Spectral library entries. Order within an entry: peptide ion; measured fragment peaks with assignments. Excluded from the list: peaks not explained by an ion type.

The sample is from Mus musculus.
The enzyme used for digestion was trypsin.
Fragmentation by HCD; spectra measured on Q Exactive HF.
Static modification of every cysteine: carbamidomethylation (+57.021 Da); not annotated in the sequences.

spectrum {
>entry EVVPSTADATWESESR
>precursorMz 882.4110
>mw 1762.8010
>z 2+
m/z rel_int assignment
157.10 0.09 int PS-28
175.12 0.08 y1
185.09 0.07 int PS
201.12 0.37 a2
211.11 0.10 b2-18
229.12 0.72 b2
262.15 0.08 y2
310.18 0.09 b3-18
472.20 0.16 int PSTAD
478.23 0.11 y4
607.27 0.10 y5
709.81 0.17 y13-18^2
718.82 0.80 y13^2
768.35 0.08 y14^2
793.35 0.29 y6
894.40 0.24 y7
965.43 0.37 y8
1080.46 0.32 y9
1151.50 0.33 y10
1252.54 0.24 y11
1339.57 0.26 y12
1436.63 1.00 y13
}
Confidence: 99%

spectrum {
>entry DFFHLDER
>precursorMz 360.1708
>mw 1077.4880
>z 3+
m/z rel_int assignment
175.12 0.22 y1
223.16 0.05 int HL-28
235.11 0.68 a2
251.15 0.08 int HL
257.14 0.14 int FH-28
285.14 0.46 int FH
286.15 0.04 y2-18
287.14 0.04 y2-17
304.16 1.00 y2
335.17 0.73 y5^2
366.18 0.09 int HLD
398.22 0.04 int FHL
399.70 0.02 y6-18^2
408.70 0.24 y6^2
419.19 0.25 y3
432.20 0.03 int FFH
513.25 0.06 int FHLD
514.26 0.03 y4-18
532.27 0.56 y4
669.33 0.16 y5
}
Confidence: 99%

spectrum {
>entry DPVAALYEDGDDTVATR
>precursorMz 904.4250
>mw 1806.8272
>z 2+
m/z rel_int assignment
169.13 0.17 int PV-28
175.12 0.11 y1
185.09 0.09 a2
197.13 0.18 int PV
213.09 0.21 b2
268.17 0.11 int PVA
276.17 0.05 y2
284.16 0.04 a3
294.14 0.13 b3-18
312.16 0.41 b3
339.20 0.11 int PVAA
347.20 0.12 y3
365.18 0.04 b4-18
383.19 0.47 b4
426.24 0.06 a5
452.29 0.06 int PVAAL
454.23 0.72 b5
539.32 0.05 a6
547.32 0.20 y5
567.32 0.42 b6
662.35 0.16 y6
730.38 0.07 b7
834.40 0.36 y8
949.42 0.35 y9
1060.46 0.10 y10-18
1078.47 0.46 y10
1224.50 0.04 y11-17
1241.53 1.00 y11
1354.61 0.53 y12
1425.65 0.46 y13
1496.69 0.36 y14
}
Confidence: 99%

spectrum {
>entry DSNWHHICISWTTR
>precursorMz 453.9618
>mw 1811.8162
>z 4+
m/z rel_int assignment
158.09 0.11 y1-17
159.09 0.99 Imm-W
175.07 0.20 a2
175.11 0.11 int TT-28
175.12 0.39 y1
203.10 0.12 int TT
246.13 0.12 int IC-28
251.15 0.07 int HI
273.64 0.06 y4-17^2
274.12 0.10 int IC
276.17 0.51 y2
377.21 1.00 y3
389.16 0.07 b6^2
445.70 0.08 b7^2
525.72 0.47 b8^2
563.29 0.36 y4
616.77 0.14 b10-18^2
640.25 0.10 b5
650.33 0.08 y5
777.31 0.28 b6
890.39 0.16 b7
1050.42 0.08 b8
}
Confidence: 99%